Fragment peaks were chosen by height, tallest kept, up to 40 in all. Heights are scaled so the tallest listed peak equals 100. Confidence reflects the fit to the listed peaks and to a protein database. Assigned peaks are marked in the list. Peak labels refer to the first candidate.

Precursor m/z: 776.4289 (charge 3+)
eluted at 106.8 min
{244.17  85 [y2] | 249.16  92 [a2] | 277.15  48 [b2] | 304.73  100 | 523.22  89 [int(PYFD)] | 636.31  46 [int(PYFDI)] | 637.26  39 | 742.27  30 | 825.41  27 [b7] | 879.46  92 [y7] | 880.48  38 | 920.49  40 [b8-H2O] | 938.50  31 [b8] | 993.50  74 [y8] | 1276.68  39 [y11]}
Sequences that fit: {"IYTYVANILIAVNPYFDIPK": "fairly high, 90%"}
PTMs: none
Elemental formula: C114H171N23O29
Theoretical neutral mass: 2326.2613 Da
Bond coverage: 7 of 19
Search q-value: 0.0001
Organism: Homo sapiens
Measured neutral mass: 2326.265 Da
Order not fixed by the main ion series: I1-Y2, T3-N7, I10-V12, P14-I18, P19-K20

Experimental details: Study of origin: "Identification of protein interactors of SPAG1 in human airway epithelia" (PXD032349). The sample was prepared from Homo sapiens. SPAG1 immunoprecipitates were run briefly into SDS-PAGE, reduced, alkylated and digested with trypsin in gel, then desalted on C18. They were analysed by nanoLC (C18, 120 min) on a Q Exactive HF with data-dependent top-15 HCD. The enzyme used for digestion was trypsin. MS2 spectra: HCD, acquired on Q Exactive HF.